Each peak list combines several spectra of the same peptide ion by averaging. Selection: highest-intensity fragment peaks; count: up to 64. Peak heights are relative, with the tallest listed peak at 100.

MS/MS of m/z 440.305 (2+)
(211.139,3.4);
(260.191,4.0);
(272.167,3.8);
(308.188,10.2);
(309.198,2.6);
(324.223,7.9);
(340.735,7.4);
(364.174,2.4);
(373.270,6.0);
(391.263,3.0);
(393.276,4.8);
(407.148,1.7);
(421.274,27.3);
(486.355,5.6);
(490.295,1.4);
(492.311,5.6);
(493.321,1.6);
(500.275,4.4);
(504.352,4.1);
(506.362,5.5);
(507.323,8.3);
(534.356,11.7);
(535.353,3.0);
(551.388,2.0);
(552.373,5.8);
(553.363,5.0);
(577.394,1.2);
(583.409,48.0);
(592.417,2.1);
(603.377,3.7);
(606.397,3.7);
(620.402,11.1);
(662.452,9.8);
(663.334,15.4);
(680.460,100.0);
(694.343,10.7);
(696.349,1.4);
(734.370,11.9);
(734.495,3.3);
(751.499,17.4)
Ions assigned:
680.46	y6
583.41	y5
421.27	internal PPLL
751.50	y7
534.36	internal PPLLL
620.40	b6
308.19	internal PPL
507.32	b5
324.22	internal PLL
340.74	y6++
373.27	y3
486.36	y4
260.19	y2
603.38	b6-NH3
211.14	internal PL
535.35	internal PPLLL 13C
592.42	a6
490.30	b5-NH3
Match: KAPPLLLK
Confidence: very high
Runners-up: none close
Modified residues: none
Elemental formula: C43H78N10O9
Bonds covered: 6 of 7
Residues whose order the peaks leave open: L7-K8

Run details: The sample material stems from Zea mays. Precursor fragmentation: CID.